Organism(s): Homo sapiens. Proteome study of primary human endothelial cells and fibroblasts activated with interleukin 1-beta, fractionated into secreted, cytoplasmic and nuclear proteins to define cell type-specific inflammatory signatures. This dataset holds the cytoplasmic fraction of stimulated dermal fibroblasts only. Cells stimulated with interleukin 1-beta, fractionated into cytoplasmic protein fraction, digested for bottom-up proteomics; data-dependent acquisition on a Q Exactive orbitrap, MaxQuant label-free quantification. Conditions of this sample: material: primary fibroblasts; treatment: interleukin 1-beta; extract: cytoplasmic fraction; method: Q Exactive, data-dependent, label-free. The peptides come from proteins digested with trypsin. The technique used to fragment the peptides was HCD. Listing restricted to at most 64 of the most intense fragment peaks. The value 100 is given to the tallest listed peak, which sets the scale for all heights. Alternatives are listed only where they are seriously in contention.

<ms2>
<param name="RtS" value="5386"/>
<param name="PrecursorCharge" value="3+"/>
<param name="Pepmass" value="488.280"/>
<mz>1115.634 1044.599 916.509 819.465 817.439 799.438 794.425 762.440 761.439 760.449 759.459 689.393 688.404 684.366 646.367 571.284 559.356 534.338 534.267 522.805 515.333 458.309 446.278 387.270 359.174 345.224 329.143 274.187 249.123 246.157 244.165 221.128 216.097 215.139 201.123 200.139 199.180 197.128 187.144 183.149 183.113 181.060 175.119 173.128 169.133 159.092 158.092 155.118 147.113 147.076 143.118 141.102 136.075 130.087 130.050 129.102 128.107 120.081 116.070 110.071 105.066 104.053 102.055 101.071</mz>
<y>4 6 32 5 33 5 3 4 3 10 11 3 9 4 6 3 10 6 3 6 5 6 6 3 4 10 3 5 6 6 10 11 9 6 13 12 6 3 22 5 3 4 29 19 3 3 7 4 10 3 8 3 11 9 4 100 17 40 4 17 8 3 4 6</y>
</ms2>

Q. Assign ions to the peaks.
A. 175.119 = y1, 274.187 = y2, 345.224 = y3, 458.309 = y4, 559.356 = y5, 688.404 = y6, 817.439 = y7, 916.509 = y8, 1044.599 = y9, 522.805 = y9 2+, 1115.634 = y10, 201.123 = b2, 158.092 = y1-NH3, 183.113 = b2-H2O, 173.128 = a2, 446.278 = internal FAKV, 102.055 = immonium E, 120.081 = immonium F

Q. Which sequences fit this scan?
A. VTFAKVEETIAVR
Est. probability: 0.99

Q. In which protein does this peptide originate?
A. Platelet-derived growth factor receptor alpha (PDGFRA, P16234), residues 488 to 500.